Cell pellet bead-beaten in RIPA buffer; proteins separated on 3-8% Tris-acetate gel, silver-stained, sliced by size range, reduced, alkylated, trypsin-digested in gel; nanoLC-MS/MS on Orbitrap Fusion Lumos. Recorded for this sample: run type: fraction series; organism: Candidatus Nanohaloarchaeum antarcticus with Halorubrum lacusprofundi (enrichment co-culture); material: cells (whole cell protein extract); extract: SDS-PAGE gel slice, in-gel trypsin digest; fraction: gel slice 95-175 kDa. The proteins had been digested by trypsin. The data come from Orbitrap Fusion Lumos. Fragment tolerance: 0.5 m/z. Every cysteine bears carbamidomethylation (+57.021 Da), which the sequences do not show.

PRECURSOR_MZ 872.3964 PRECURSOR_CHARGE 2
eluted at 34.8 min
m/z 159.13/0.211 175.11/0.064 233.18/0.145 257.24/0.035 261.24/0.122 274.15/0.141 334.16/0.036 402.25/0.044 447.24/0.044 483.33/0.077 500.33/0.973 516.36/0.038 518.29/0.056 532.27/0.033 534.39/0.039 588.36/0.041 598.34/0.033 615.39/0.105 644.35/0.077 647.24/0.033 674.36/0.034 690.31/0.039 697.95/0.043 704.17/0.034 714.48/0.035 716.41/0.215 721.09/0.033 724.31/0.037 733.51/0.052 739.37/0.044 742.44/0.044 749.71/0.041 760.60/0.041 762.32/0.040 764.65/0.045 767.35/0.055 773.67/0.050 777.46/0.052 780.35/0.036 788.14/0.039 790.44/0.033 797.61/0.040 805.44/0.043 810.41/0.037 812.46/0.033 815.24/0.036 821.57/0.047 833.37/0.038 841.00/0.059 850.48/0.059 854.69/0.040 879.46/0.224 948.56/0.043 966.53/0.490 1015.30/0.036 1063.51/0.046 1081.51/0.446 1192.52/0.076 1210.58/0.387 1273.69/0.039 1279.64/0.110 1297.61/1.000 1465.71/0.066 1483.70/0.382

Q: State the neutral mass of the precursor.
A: 1742.778 Da, where the mass equals 2 times (m/z − 1.00728).

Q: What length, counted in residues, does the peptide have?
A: 14 residues.

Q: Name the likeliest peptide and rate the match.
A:
1. LFWSEDSYTDPEVR	99%

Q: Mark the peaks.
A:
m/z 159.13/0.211[imm W] 175.11/0.064[y_1] 233.18/0.145[a_2] 257.24/0.035[y_2-NH3] 261.24/0.122[b_2] 274.15/0.141[y_2] 334.16/0.036[unassigned] 402.25/0.044[unassigned] 447.24/0.044[b_3] 483.33/0.077[y_4-NH3] 500.33/0.973[y_4] 516.36/0.038[b_4-H2O] 518.29/0.056[unassigned] 532.27/0.033[unassigned] 534.39/0.039[b_4] 588.36/0.041[unassigned] 598.34/0.033[y_5-NH3] 615.39/0.105[y_5] 644.35/0.077[unassigned] 647.24/0.033[unassigned] 674.36/0.034[unassigned] 690.31/0.039[unassigned] 697.95/0.043[unassigned] 704.17/0.034[unassigned] 714.48/0.035[unassigned] 716.41/0.215[y_6] 721.09/0.033[unassigned] 724.31/0.037[unassigned] 733.51/0.052[unassigned] 739.37/0.044[unassigned] 742.44/0.044[y_12++] 749.71/0.041[unassigned] 760.60/0.041[unassigned] 762.32/0.040[unassigned] 764.65/0.045[unassigned] 767.35/0.055[unassigned] 773.67/0.050[unassigned] 777.46/0.052[unassigned] 780.35/0.036[unassigned] 788.14/0.039[unassigned] 790.44/0.033[unassigned] 797.61/0.040[unassigned] 805.44/0.043[unassigned] 810.41/0.037[unassigned] 812.46/0.033[unassigned] 815.24/0.036[unassigned] 821.57/0.047[unassigned] 833.37/0.038[unassigned] 841.00/0.059[unassigned] 850.48/0.059[unassigned] 854.69/0.040[unassigned] 879.46/0.224[y_7] 948.56/0.043[y_8-H2O] 966.53/0.490[y_8] 1015.30/0.036[unassigned] 1063.51/0.046[y_9-H2O] 1081.51/0.446[y_9] 1192.52/0.076[y_10-H2O] 1210.58/0.387[y_10] 1273.69/0.039[unassigned] 1279.64/0.110[y_11-H2O] 1297.61/1.000[y_11] 1465.71/0.066[y_12-H2O] 1483.70/0.382[y_12]

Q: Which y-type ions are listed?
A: y1, y2, y4, y5, y6, y7, y8, y9, y10, y11 and y12.

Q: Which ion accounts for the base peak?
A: Peak at m/z 1297.61, assigned y_11: the last 11 residues (SEDSYTDPEVR), charge 1+.

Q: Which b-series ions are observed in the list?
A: b2, b3 and b4.